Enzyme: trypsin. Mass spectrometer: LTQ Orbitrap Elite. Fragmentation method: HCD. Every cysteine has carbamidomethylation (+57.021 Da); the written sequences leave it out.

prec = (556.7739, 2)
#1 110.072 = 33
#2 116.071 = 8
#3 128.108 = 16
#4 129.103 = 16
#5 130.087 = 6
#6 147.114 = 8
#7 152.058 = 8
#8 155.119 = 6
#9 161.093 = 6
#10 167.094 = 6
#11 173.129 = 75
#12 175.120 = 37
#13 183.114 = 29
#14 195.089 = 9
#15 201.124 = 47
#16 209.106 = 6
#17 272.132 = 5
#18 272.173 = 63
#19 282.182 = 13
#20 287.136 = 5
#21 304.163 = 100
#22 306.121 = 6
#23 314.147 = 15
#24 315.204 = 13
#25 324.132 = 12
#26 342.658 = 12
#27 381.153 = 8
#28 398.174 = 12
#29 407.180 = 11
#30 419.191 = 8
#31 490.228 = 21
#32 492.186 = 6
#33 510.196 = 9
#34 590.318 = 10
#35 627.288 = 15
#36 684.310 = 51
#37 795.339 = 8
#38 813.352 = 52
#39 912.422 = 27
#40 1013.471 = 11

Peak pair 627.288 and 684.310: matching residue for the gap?
The difference is 57.022, which corresponds to glycine (G), residue mass 57.021.

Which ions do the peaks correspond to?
[(175.120, "y1+"), (304.163, "y2+"), (419.191, "y3+"), (490.228, "y4+"), (627.288, "y5+"), (314.147, "y5++"), (684.310, "y6+"), (342.658, "y6++"), (813.352, "y7+"), (407.180, "y7++"), (912.422, "y8+"), (1013.471, "y9+"), (201.124, "b2+"), (287.136, "y2-NH3+"), (795.339, "y7-H2O+"), (398.174, "y7-H2O++"), (183.114, "b2-H2O+"), (282.182, "b3-H2O+"), (173.129, "a2+"), (167.094, "int(GH-CO)"), (195.089, "int(GH)"), (209.106, "int(HA)"), (306.121, "int(EGH-H2O)"), (324.132, "int(EGH)"), (381.153, "int(GHAD)"), (110.072, "immonium H")]

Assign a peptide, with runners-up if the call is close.
VTVEGHADER 99%

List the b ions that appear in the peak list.
b2.

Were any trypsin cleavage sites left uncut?
None.

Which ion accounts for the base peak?
Peak m/z 304.163 -> y2+: the last 2 residues (ER), charge 1+.

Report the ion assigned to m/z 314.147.
The peak at m/z 314.147 is the ion y5++, which here means the last 5 residues (HADER), charge 2+.